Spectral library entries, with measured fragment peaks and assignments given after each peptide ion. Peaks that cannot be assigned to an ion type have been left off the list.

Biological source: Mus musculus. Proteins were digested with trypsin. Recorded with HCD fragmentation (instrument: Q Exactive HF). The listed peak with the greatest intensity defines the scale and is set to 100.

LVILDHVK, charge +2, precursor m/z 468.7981
129.103 <50.59> y1-H2O
130.087 <15.46> y1-NH3
147.113 <16.07> y1
185.165 <100.00> a2
213.160 <36.39> b2
246.181 <6.29> y2
362.723 <6.80> y6(2+)
383.239 <25.40> y3
498.269 <10.33> y4
611.350 <23.75> y5
724.433 <39.57> y6
Confidence: 99%

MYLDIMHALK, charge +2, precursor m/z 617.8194
129.102 <31.62> y1-H2O
130.087 <13.26> y1-NH3
136.076 <49.00> immonium Y
147.113 <17.26> y1
260.197 <9.08> y2
267.116 <100.00> a2
295.111 <20.10> b2
340.144 <6.48> internal MHA
468.292 <14.65> y4
599.335 <10.02> y5
712.420 <10.45> y6
827.445 <20.76> y7
940.530 <18.01> y8
Confidence: 99%

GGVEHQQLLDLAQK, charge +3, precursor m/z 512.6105
129.102 <100.00> y1-H2O
130.087 <21.00> y1-NH3
147.113 <37.57> y1
257.161 <29.44> y2-H2O
258.144 <50.78> y2-NH3
275.171 <42.70> y2
300.155 <26.44> internal DLA
342.202 <21.66> internal LLD
346.208 <45.95> y3
394.185 <16.67> internal HQQ
413.240 <12.35> internal LDLA
428.212 <48.49> internal DLAQ
459.293 <59.72> y4
480.221 <13.72> b5
574.320 <88.77> y5
608.279 <14.14> b6
687.403 <66.80> y6
736.336 <43.63> b7
800.489 <16.69> y7
849.419 <17.46> b8
Confidence: 99%